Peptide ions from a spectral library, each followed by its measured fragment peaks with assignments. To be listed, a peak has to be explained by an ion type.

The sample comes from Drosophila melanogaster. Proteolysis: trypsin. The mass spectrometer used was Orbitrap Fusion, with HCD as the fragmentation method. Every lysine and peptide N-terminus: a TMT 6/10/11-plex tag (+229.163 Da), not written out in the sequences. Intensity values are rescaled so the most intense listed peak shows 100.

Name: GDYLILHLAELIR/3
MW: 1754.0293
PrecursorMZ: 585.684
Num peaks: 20
175.119 25 y1
223.155 17 LH-CO internal
230.170 16 tag ion
251.150 19 LH internal
271.176 7 y2-NH3
314.171 12 LAE internal
401.286 13 y3
402.218 32 b2
426.258 14 y7^2
530.329 9 y4
565.281 57 b3
601.366 58 y5
650.371 18 a4
678.365 100 b4
714.450 66 y6
763.454 12 a5
791.449 67 b5
851.509 39 y7
904.534 34 b6
964.592 17 y8
Estimated probability: 0.99

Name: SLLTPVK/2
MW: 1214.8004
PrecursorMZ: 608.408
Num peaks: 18
230.170 59 tag ion
289.208 9 a1
317.202 34 b1
376.276 43 y1
402.292 15 a2
430.287 43 b2
475.345 6 y2
515.376 9 a3
543.371 49 b3
572.398 100 y3
599.404 10 p-H2O^2
616.424 6 a4
626.408 7 b4-H2O
644.419 55 b4
673.446 38 y4
786.530 16 y5
840.541 8 b6
899.615 9 y6
Estimated probability: 0.99

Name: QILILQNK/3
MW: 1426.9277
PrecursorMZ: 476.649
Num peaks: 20
230.170 27 tag ion
242.150 3 LQ internal
330.234 5 a1
358.228 37 b1
376.275 24 y1
443.318 10 a2
471.312 72 b2
473.292 7 y2-NH3
490.318 48 y2
556.402 7 a3
584.396 100 b3
600.368 3 y3-H2O
601.350 25 y3-NH3
618.377 28 y3
669.486 5 a4
697.481 47 b4
714.434 3 y4-NH3
731.461 11 y4
810.565 5 b5
844.545 2 y5
Estimated probability: 0.99